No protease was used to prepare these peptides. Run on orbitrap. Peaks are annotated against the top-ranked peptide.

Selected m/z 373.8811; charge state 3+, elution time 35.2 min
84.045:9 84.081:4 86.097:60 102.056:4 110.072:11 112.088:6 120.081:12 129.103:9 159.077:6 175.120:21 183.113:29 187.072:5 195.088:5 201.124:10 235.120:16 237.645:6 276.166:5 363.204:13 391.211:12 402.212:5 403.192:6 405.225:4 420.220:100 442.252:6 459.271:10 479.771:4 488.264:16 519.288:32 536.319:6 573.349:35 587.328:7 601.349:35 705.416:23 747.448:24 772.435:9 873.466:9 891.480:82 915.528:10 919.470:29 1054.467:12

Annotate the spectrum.
175.120 (y(1) +R); 276.166 (y(2) +T); 363.204 (y(3) +S); 420.220 (y(4) +G); 519.288 (y(5) +V); 772.435 (y(8) +GPV); 405.225 (b(4)); 601.349 (b(6) +PV); 402.212 (y(4)-H2O); 403.192 (y(4)-NH3); 891.480 (y(9)-H2O); 573.349 (a(6)); 195.088 (int. HG); 235.120 (int. PH); 391.211 (int. HGPV); 488.264 (int. PHGPV); 587.328 (int. PHGPVV); 86.097 (imm(L/I)); 110.072 (imm(H)); 112.088 (imm(R-NH3))

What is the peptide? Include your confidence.
IPHGPVVGSTR [0.99]

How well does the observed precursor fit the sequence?
The calculated m/z equals 373.8805; accordingly, the error equals +1.6 ppm.

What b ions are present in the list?
b4 and b6.

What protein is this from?
Emerin (EMD, P50402), residues 21 to 31.

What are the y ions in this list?
y1, y2, y3, y4, y5 and y8.